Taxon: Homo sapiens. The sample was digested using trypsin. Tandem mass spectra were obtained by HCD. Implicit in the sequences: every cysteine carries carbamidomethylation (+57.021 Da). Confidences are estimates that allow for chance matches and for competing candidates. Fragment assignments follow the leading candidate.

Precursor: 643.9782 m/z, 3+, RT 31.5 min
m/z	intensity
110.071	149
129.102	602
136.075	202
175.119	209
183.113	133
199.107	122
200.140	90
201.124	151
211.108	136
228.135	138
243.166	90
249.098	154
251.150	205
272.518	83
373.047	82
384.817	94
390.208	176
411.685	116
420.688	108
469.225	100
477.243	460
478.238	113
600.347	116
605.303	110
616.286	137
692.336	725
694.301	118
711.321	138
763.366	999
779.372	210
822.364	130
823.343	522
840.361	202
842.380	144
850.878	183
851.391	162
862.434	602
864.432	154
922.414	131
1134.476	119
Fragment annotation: 175.119: y1 +R; 390.208: y3 +SQ; 477.243: y4 +S; 605.303: y5 +Q; 692.336: y6 +S; 763.366: y7 +A; 862.434: y8 +V; 711.321: b6; 840.361: b7 +E; 420.688: b7²⁺; 249.098: b2-NH3; 694.301: b6-NH3; 822.364: b7-H2O; 823.343: b7-NH3; 411.685: b7-H2O²⁺; 922.414: b8-NH3; 183.113: internal-LS-H2O; 200.140: internal-VQ-CO; 201.124: internal-LS; 228.135: internal-VQ; 251.150: internal-HL; 110.071: imm. H
Matches:
* QHLSNMEVQVASQSSQR at M+1 90%
Modifications: none
Cleavages seen: 9 of 16
Protein: Nucleoprotein TPR (TPR, P12270)
Residues: 906-922
Neutral mass: 1928.913 Da (M+1 peak)